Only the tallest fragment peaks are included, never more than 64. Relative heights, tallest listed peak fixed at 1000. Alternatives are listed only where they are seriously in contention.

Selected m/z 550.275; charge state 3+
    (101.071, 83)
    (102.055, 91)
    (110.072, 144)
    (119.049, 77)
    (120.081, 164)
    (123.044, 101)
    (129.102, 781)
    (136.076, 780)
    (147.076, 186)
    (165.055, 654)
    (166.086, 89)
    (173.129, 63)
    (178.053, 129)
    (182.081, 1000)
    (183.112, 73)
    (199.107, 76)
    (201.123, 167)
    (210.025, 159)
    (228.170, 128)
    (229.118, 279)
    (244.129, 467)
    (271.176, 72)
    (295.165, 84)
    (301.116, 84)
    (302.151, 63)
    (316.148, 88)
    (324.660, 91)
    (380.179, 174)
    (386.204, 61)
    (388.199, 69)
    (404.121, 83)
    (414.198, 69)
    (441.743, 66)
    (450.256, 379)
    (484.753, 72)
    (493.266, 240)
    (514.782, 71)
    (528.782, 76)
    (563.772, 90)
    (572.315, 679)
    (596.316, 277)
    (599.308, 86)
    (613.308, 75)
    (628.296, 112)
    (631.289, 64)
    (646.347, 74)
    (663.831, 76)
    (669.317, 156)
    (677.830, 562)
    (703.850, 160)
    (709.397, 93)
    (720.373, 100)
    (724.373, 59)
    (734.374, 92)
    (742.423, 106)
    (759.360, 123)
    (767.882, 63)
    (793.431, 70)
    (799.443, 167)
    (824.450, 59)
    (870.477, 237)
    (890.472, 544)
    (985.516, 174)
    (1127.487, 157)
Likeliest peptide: VKC[+57.0215]NEQPNRVEIY, 0.99
Mods: carbamidomethylation on C3
Chemical formula: C70H113N21O23S
Monoisotopic mass: 1647.8039 Da
Intensity explained: 38%
Bond coverage: 9 of 12
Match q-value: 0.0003
Specificity: one end was not made by the enzyme
Order not fixed by the main ion series: V1-K2, N4-E5, N8-R9
Ions assigned:
y1	182.081
imm. Y	136.076
b11^2	677.830
y7	890.472
int(PNRVE)	596.316
b6^2	380.179
b11-NH3^2	669.317
b2	228.170
int(PNRVEI)	709.397
b12^2	734.374
imm. E	102.055
b9^2	563.772
b5^2	316.148
y2	295.165
imm. Q	101.071
int(C[+57.0215]NE)	404.121
b10^2	613.308
y6	793.431
b3	388.199
b5	631.289

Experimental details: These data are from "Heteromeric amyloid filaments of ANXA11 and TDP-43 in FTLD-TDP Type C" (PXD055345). The sample derives from Homo sapiens. Recorded for this sample: material: prefrontal cortex, sarkosyl-insoluble filament extract; clinical group: FTLD-TDP type C; extract: sarkosyl-insoluble, chymotrypsin digest; fraction: 2. The protease used was chymotrypsin. The spectra come from Q Exactive Plus, and fragmentation was by HCD.